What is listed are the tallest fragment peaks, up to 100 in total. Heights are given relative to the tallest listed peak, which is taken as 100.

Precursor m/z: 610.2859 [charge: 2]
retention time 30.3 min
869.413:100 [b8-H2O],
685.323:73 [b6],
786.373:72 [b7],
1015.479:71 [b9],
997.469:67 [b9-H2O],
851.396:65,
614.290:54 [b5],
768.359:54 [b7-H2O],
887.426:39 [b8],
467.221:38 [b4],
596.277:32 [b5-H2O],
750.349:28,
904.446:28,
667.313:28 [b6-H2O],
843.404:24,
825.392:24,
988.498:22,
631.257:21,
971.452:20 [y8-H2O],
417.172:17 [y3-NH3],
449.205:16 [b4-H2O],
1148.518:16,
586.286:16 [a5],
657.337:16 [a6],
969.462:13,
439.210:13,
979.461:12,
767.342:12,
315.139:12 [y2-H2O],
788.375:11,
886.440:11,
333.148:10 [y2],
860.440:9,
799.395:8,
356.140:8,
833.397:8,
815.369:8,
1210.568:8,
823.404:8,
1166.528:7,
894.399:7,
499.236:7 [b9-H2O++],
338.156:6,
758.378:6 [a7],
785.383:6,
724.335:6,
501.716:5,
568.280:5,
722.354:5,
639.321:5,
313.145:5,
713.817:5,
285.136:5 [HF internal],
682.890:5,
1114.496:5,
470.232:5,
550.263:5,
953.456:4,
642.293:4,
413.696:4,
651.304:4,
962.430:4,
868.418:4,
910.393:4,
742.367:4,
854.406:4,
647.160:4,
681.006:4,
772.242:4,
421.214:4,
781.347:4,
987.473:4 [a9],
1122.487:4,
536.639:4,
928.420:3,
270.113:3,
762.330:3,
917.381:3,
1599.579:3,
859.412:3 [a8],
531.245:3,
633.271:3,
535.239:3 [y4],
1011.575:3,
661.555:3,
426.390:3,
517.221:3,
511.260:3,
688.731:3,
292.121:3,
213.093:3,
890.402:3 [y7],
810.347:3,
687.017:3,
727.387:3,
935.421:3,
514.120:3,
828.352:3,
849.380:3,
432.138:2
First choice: ETVHFATTQW (prob. 0.99)
Molecular formula: C56H78N14O17
Calculated monoisotopic mass: 1218.5669 Da
Matched intensity: 57%
Cleavages seen: 7 of 9
Species: Homo sapiens
Observed mass: 1218.557 Da

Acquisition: Sample source (organism): Homo sapiens. Recorded for this sample: material: pleural effusion cells; clinical group: epithelioid malignant pleural mesothelioma; extract: HLA class I peptides (W6/32 immunoprecipitation). Was there a digestion step? No, the peptides were measured without protease treatment. Run on Bruker Daltonics timsTOF series.